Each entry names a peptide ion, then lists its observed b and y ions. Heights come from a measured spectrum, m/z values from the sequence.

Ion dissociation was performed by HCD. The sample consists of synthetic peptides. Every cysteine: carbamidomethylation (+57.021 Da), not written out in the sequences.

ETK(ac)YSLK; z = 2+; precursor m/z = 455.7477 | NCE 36
147.11 [100] = y1
231.10 [1] = b2
260.20 [46] = y2
340.70 [6] = y5 2+
347.23 [90] = y3
391.23 [3] = y6 2+
401.20 [2] = b3
510.29 [85] = y4
680.40 [33] = y5
781.45 [6] = y6

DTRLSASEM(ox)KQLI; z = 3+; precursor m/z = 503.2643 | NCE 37
132.10 [100] = y1
217.08 [18] = b2
245.19 [23] = y2
287.15 [8] = b5 2+
322.67 [5] = b6 2+
366.19 [4] = b7 2+
373.18 [33] = b3
468.25 [4] = y8 2+
486.27 [25] = b4
501.34 [18] = y4
568.30 [4] = y10 2+
573.30 [59] = b5
632.30 [44] = b11 2+
644.34 [76] = b6
688.85 [6] = b12 2+
731.37 [36] = b7
777.42 [5] = y6
860.41 [59] = b8
864.45 [4] = y7
1007.45 [33] = b9
1135.54 [18] = b10

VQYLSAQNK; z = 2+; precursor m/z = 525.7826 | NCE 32
147.11 [5] = y1
228.13 [69] = b2
261.16 [16] = y2
330.69 [1] = y6 2+
389.21 [10] = y3
391.20 [14] = b3
460.25 [15] = y4
547.28 [49] = y5
660.37 [34] = y6
823.43 [100] = y7
951.49 [4] = y8

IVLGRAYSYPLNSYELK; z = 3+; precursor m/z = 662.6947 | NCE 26
147.11 [2] = y1
213.16 [17] = b2
260.20 [4] = y2
389.24 [1] = y3
430.75 [2] = b8 2+
482.26 [43] = y8 2+
512.28 [2] = b9 2+
552.30 [2] = y4
560.81 [3] = b10 2+
563.79 [4] = y9 2+
639.33 [4] = y5
753.38 [17] = y6
773.47 [2] = b7
830.92 [11] = y14 2+
860.50 [15] = b8
866.46 [9] = y7
887.46 [100] = y15 2+
937.00 [15] = y16 2+
963.51 [37] = y8
1023.56 [30] = b9
1213.61 [1] = y10

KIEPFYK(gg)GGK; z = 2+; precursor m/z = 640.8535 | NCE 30
147.11 [4] = y1
204.13 [4] = y2
242.19 [9] = b2
261.16 [10] = y3
371.23 [25] = b3
455.74 [6] = y7 2+
503.29 [14] = y4
666.36 [12] = y5
778.41 [2] = b6
813.43 [7] = y6
910.48 [100] = y7
1020.55 [4] = b7
1039.52 [45] = y8
1077.57 [2] = b8
1134.59 [2] = b9
1152.60 [22] = y9

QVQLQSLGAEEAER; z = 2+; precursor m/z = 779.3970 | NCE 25
175.12 [10] = y1
228.13 [23] = b2
304.16 [8] = y2
356.19 [29] = b3
375.20 [8] = y3
469.28 [21] = b4
504.24 [12] = y4
597.34 [10] = b5
601.80 [2] = y11 2+
633.28 [19] = y5
665.83 [21] = y12 2+
684.37 [4] = b6
704.32 [17] = y6
715.37 [2] = y13 2+
761.34 [100] = y7
874.43 [40] = y8
961.46 [98] = y9
1089.52 [67] = y10
1202.60 [52] = y11
1330.66 [46] = y12

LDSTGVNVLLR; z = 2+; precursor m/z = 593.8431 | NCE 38
175.12 [47] = y1
229.12 [60] = b2
288.20 [18] = y2
316.15 [7] = b3
401.29 [29] = y3
474.22 [1] = b5
500.36 [19] = y4
614.40 [74] = y5
713.47 [28] = y6
770.49 [100] = y7
871.54 [33] = y8
958.57 [68] = y9
1073.59 [38] = y10

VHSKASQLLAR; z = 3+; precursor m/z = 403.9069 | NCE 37
175.12 [75] = y1
180.12 [1] = y3 2+
237.13 [53] = b2
246.16 [49] = y2
324.17 [8] = b3
359.24 [100] = y3
443.78 [2] = y8 2+
452.26 [2] = b4
472.32 [74] = y4
487.29 [3] = y9 2+
523.30 [3] = b5
555.82 [2] = y10 2+
600.38 [12] = y5
687.41 [27] = y6
738.39 [1] = b7
758.45 [44] = y7
886.55 [8] = y8
973.58 [9] = y9

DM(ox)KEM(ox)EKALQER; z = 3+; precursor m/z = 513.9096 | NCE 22
175.12 [16] = y1
263.07 [28] = b2
308.67 [4] = y5 2+
372.72 [8] = y6 2+
391.16 [4] = b3
432.22 [16] = y3
462.69 [20] = b7 2+
498.21 [20] = b8 2+
510.76 [16] = y8 2+
520.21 [4] = b4
545.30 [20] = y4
554.75 [12] = b9 2+
575.28 [40] = y9 2+
616.34 [36] = y5
639.33 [100] = y10 2+
683.30 [12] = b11 2+
796.29 [8] = b6

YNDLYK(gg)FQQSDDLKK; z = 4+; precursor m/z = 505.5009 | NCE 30
147.11 [38] = y1
194.65 [24] = y3 2+
252.16 [10] = y4 2+
275.21 [26] = y2
278.11 [46] = b2
309.68 [3] = y5 2+
353.19 [16] = y6 2+
370.19 [4] = y9 3+
388.29 [25] = y3
393.14 [100] = b3
417.22 [9] = y7 2+
450.91 [7] = y10 3+
456.22 [2] = b6 2+
481.25 [13] = y8 2+
503.32 [27] = y4
506.22 [40] = b4
542.95 [5] = y12 3+
554.79 [66] = y9 2+
581.30 [5] = y13 3+
618.35 [35] = y5
669.29 [14] = b5
675.85 [46] = y10 2+
705.38 [74] = y6
757.39 [48] = y11 2+
813.93 [11] = y12 2+
833.44 [39] = y7
871.44 [9] = y13 2+
911.43 [6] = b6
961.49 [8] = y8
1058.49 [2] = b7
1108.56 [15] = y9

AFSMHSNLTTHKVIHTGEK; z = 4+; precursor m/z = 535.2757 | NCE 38
147.11 [55] = y1
219.11 [24] = b2
276.16 [5] = y2
306.14 [5] = b3
333.18 [34] = y3
434.22 [66] = y4
456.27 [4] = y8 2+
524.80 [21] = y9 2+
567.97 [24] = y15 3+
571.28 [43] = y5
575.32 [5] = y10 2+
625.85 [6] = y11 2+
640.66 [10] = y17 3+
661.28 [6] = b6
678.33 [4] = b12 2+
682.39 [9] = y12 2+
684.37 [40] = y6
739.41 [5] = y13 2+
782.93 [37] = y14 2+
783.44 [100] = y7
851.46 [6] = y15 2+
911.53 [34] = y8
1048.59 [12] = y9